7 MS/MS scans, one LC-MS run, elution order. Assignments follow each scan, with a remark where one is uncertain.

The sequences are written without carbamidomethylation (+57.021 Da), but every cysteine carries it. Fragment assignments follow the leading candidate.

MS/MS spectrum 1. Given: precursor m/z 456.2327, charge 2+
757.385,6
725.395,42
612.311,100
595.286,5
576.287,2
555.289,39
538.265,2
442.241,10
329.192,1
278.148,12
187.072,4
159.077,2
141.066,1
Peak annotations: {"y3 +GPR": 329.192, "y4 +P[Oxidation]": 442.241, "y5 +P[Oxidation]": 555.289, "y5++": 278.148, "y6 +G": 612.311, "y7 +I": 725.395, "b2 +GE": 187.072, "y5-NH3": 538.265, "y6-NH3": 595.286, "a2": 159.077}
Proposed peptide: GEIGP[Oxidation]P[Oxidation]GPR - leaning

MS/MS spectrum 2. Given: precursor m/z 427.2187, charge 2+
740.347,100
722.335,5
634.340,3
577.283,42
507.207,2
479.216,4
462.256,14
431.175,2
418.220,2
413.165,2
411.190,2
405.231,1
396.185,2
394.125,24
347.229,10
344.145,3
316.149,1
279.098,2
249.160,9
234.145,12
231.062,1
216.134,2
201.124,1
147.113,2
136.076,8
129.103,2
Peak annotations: {"y1 +K": 147.113, "y2 +S": 234.145, "y3 +L": 347.229, "y4 +D": 462.256, "y5 +D": 577.283, "y6 +Y": 740.347, "b4": 507.207, "y1-H2O": 129.103, "y2-H2O": 216.134, "y6-H2O": 722.335, "a2": 249.160, "a4": 479.216, "LS internal": 201.124, "DD internal": 231.062, "YD internal": 279.098, "DLS internal": 316.149, "DDL internal": 344.145, "YDD internal": 394.125, "DDLS internal": 431.175, "imm Y": 136.076}
Proposed peptide: IYDDLSK - confident
Protein match: ATP synthase F(1) complex subunit alpha, mitochondrial (ATP5F1A, P25705) | Residues the ladder does not order: none

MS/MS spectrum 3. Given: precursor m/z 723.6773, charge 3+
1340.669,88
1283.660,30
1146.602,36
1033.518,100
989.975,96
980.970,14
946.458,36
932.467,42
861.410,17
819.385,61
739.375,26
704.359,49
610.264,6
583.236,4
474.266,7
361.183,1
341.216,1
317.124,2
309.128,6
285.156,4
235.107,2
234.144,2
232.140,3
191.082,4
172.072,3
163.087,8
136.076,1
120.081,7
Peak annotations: {"y2 +GR": 232.140, "y3 +E": 361.183, "y4 +L": 474.266, "y6 +TE": 704.359, "y7 +D": 819.385, "y8 +I": 932.467, "y9 +T": 1033.518, "y10 +L": 1146.602, "y11 +H": 1283.660, "y12 +G": 1340.669, "y13++ +H": 739.375, "y15++ +DE": 861.410, "y17++ +GI": 946.458, "y18++ +S": 989.975, "b1 +[Carbamyl]-F": 191.082, "y18-H2O++": 980.970, "b3-H2O": 317.124, "a1": 163.087, "imm F": 120.081}
Proposed peptide: [Carbamyl]-FSGIDEHGHLTIDTELEGR - fairly confident
Protein match: Nidogen-1 (NID1, P14543) | Residues the ladder does not order: G3-I4, D5-E6, T14-E15, G18-R19

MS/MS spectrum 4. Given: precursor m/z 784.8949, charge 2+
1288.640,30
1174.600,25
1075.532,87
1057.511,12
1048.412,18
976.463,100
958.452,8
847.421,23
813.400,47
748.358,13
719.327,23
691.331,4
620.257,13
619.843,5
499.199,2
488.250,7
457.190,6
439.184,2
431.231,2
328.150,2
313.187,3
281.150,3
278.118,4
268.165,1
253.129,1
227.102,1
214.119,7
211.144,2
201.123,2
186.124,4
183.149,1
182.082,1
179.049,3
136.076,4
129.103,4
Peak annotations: {"y1 +Y": 182.082, "y2 +V": 281.150, "b7": 813.400, "b8 +Y": 976.463, "b9 +V": 1075.532, "b10 +V": 1174.600, "b11 +N": 1288.640, "b8-H2O": 958.452, "a2": 201.123, "VN-CO internal": 186.124, "VN internal": 214.119, "PE internal": 227.102, "VVN internal": 313.187, "PET internal": 328.150, "PETE internal": 457.190, "PETEY internal": 620.257, "PETEYV internal": 719.327, "imm Y": 136.076}
Proposed peptide: DLKPETEYVVNVY - confident
Protein match: Collagen alpha-1(XII) chain (COL12A1, Q99715) | Residues the ladder does not order: D1-E7

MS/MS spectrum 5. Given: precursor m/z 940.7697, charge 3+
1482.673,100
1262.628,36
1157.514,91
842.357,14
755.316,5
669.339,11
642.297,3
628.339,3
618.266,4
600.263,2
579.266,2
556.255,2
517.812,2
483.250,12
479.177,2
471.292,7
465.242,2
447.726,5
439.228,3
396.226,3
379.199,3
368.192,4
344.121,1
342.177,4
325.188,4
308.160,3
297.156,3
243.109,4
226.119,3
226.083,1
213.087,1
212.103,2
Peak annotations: {"y6": 618.266, "y7 +H": 755.316, "y8 +S": 842.357, "y11 +PAF": 1157.514, "y11++": 579.266, "y14 +PDL": 1482.673, "b2 +NP": 212.103, "b3 +L": 325.188, "b4 +A": 396.226, "b5 +C": 556.255, "b6 +L": 669.339, "b3-NH3": 308.160, "b4-NH3": 379.199, "PD internal": 213.087, "PQ internal": 226.119, "PQA internal": 297.156, "QAAA internal": 342.177, "PQAA internal": 368.192, "PQAAA internal": 439.228}
Proposed peptide: NPLACLPQAAACAPDLPAFSHGGFSHN - fairly confident
Protein match: Amine oxidase [copper-containing] 3 (AOC3, Q16853) | Residues the ladder does not order: N1-P2, P7-A13, P14-L16, P17-F19, G22-N27

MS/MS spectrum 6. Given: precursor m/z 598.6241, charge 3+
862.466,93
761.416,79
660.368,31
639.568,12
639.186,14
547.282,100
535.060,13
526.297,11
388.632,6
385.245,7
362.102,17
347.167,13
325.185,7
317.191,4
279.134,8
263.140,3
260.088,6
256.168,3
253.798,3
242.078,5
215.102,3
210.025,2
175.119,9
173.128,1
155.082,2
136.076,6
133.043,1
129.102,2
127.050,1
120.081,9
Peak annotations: {"y1 +R": 175.119, "y3 +GD": 347.167, "y5 +SL": 547.282, "y6 +L": 660.368, "y7 +T": 761.416, "y8 +T": 862.466, "b3 +GSD": 260.088, "b2-H2O": 127.050, "b3-H2O": 242.078, "DV internal": 215.102, "DMD internal": 362.102}
Proposed peptide: GSDVDMDVLTTLSLGDR - fairly confident
Protein match: Collagen alpha-2(VI) chain (COL6A2, P12110) | Residues the ladder does not order: G1-D3, V4-L9, S13-L14, G15-D16

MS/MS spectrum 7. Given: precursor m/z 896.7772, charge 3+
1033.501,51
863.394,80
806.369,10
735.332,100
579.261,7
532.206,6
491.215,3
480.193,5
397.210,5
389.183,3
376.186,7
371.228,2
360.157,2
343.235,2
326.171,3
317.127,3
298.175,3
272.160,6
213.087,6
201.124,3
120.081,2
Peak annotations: {"y4": 376.186, "y5 +D": 491.215, "y7 +PF": 735.332, "y8 +A": 806.369, "y9 +G": 863.394, "y11 +AV": 1033.501, "b2 +SL": 201.124, "b3 +A": 272.160, "b4 +V": 371.228, "a4": 343.235, "PD internal": 213.087, "PDI internal": 326.171, "FPD internal": 360.157, "PDIA internal": 397.210, "PFDGD internal": 532.206, "imm F": 120.081}
Proposed peptide: SLAVLGDLNQDGFPDIAVGAPFDGDGK - fairly confident
Protein match: Integrin alpha-7 (ITGA7, Q13683) | Residues the ladder does not order: S1-L2, L5-I16, A17-V18, P21-F22, G24-K27

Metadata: The sample derives from Homo sapiens. The sample: clinical group: ovarian cancer metastasis; extract: ECM enrichment, urea solubilization, trypsin digest. Proteins were subjected to digestion with trypsin. Instrument of acquisition: Q Exactive.